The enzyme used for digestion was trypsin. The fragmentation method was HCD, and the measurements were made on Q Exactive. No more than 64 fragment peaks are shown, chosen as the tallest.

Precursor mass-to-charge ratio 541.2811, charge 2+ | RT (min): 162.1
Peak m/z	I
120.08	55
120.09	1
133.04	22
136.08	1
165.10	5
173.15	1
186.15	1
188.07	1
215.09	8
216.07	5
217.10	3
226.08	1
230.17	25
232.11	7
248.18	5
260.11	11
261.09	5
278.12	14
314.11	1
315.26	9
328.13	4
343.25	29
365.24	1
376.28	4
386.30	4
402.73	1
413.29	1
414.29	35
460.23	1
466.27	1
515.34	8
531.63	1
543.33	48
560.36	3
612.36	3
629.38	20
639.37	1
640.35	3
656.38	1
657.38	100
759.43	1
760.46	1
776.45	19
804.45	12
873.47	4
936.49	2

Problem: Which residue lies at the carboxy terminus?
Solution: It is valine (V).

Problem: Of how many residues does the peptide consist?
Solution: The peptide has 7 residues.

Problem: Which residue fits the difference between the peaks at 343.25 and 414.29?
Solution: Here the gap is 71.04, a match for alanine (A) with its residue mass of 71.04.

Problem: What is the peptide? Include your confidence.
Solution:
  (tmt)-LAENFC(cam)V	0.95

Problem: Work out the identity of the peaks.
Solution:
278.12 → y2
343.25 → b1
414.29 → b2
543.33 → b3
657.38 → b4
804.45 → b5
260.11 → y2-H2O
639.37 → b4-H2O
640.35 → b4-NH3
315.26 → a1
386.30 → a2
515.34 → a3
629.38 → a4
776.45 → a5
120.08 → F immonium
133.04 → C(cam) immonium
230.17 → whole tag

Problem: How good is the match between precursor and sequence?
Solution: The m/z calculates to 541.2811, so the error is 0.0 ppm.